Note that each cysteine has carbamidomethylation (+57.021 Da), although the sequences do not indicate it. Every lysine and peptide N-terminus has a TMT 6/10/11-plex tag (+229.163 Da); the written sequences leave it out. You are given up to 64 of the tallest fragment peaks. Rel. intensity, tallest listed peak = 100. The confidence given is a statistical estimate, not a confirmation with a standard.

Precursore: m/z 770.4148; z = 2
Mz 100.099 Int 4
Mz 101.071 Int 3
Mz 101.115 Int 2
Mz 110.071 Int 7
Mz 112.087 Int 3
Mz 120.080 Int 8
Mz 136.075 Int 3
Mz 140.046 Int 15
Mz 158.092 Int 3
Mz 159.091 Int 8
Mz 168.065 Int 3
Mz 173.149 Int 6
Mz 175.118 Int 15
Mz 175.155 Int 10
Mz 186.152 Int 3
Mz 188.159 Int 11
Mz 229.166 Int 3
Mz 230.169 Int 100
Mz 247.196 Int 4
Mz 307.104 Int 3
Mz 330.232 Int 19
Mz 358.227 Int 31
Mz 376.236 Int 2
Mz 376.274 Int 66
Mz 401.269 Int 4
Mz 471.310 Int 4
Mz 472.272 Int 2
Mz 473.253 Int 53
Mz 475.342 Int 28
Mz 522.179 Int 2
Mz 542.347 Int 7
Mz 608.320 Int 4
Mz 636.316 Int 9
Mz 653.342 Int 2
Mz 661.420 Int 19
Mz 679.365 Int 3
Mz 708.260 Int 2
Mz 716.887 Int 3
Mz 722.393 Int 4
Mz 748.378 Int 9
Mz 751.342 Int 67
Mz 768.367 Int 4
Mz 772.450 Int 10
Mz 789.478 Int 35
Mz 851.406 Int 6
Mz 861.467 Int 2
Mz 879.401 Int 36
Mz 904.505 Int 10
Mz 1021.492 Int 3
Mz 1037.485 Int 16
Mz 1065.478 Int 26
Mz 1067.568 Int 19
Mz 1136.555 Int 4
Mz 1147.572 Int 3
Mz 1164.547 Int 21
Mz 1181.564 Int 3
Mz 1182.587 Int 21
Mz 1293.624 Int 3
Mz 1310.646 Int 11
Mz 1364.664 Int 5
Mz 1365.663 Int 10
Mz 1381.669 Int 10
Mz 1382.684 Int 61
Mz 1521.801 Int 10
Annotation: 376.274 = y1, 475.342 = y2, 661.420 = y3, 789.478 = y4, 904.505 = y5, 1067.568 = y6, 1182.587 = y7, 358.227 = b1, 473.253 = b2, 636.316 = b3, 751.342 = b4, 879.401 = b5, 1065.478 = b6, 1164.547 = b7, 772.450 = y4-NH3, 330.232 = a1, 608.320 = a3, 851.406 = a5, 1037.485 = a6, 1136.555 = a7, 522.179 = internal DYDQ, 101.071 = Imm-Q, 136.075 = Imm-Y, 159.091 = Imm-W, 230.169 = cleaved tag
Peptide candidates:
* QDYDQWVK (prob. 99%)
Mods: only the fixed ones
Formula: C65[13C]8H108N14[15N]2O20
Bond coverage: 7 of 7
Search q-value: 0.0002
Source protein: F5/8 type C domain-containing protein (NEMVEDRAFT_v1g124247, A7SMY0)
Location: 73-80
Taxon: Nematostella vectensis
Residues whose order the peaks leave open: none

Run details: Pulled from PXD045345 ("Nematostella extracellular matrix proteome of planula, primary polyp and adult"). Taxon: Nematostella vectensis. Sample details: material: decellularized mesoglea (extracellular matrix). Enzyme: trypsin. The data come from Q Exactive.